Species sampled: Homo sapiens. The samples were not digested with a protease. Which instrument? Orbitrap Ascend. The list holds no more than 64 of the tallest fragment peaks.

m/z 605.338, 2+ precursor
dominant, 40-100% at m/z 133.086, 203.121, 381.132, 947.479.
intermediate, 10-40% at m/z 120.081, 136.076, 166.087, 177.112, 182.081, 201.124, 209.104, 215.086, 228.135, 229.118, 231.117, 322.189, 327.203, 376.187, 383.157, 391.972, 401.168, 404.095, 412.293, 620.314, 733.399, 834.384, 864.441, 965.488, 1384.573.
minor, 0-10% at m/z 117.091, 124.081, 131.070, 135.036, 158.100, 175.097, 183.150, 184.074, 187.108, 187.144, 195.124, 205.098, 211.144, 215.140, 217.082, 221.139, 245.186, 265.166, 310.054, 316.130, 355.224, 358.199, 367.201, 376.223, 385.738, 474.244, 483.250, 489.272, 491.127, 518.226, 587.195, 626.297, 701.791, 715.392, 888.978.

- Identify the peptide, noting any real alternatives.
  {"AHIPNSIMTIL": "99%"}

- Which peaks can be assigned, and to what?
  b2+ 209.104 | y2+ 245.186 | b3+ 322.189 | b7-H2O++ 358.199 | b7++ 367.201 | b9-H2O++ 474.244 | b9++ 483.250 | b6+ 620.314 | b7-H2O+ 715.392 | b7+ 733.399 | b8+ 864.441 | b9-H2O+ 947.479 | b9+ 965.488

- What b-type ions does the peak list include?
  b2, b3, b6, b7, b8 and b9.